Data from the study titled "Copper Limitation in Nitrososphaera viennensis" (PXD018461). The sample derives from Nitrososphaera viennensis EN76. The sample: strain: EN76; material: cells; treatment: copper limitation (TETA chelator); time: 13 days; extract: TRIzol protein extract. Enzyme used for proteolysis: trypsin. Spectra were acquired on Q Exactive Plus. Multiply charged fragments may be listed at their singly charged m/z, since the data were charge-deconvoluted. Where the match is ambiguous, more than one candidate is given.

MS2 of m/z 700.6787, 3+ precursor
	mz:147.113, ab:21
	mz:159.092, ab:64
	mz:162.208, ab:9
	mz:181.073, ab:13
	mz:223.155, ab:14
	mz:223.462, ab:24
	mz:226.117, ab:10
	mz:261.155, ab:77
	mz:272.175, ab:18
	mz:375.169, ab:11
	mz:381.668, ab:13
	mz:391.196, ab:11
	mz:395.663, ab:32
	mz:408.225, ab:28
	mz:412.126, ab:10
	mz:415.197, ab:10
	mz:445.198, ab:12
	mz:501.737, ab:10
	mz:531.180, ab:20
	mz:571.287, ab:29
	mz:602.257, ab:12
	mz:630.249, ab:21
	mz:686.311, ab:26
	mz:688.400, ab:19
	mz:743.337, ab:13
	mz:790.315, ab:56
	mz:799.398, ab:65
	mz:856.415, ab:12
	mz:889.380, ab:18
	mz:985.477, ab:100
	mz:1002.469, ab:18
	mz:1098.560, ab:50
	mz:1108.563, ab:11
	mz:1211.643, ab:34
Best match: MKDYDHVILWLDYFNK
Match confidence: near certain, 99%
Modifications: none
Formula: C100H142N22O26S
Monoisotopic mass: 2099.0186 Da
Precursor mass error: -2.1 ppm
Share of listed intensity explained: 78%
Backbone bonds with an ion: 11 of 15
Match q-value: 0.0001
Taxon: Nitrososphaera viennensis
Assignments: 147.11 (y1), 261.16 (y2), 408.23 (y3), 571.29 (y4), 686.31 (y5), 799.40 (y6), 985.48 (y7), 1098.56 (y8), 1211.64 (y9), 375.17 (b3), 790.32 (b6), 395.66 (b6 2+), 889.38 (b7), 445.20 (b7 2+), 1002.47 (b8), 501.74 (b8 2+), 391.20 (y3-NH3), 415.20 (int. WLD), 531.18 (int. DYDH), 159.09 (W immonium)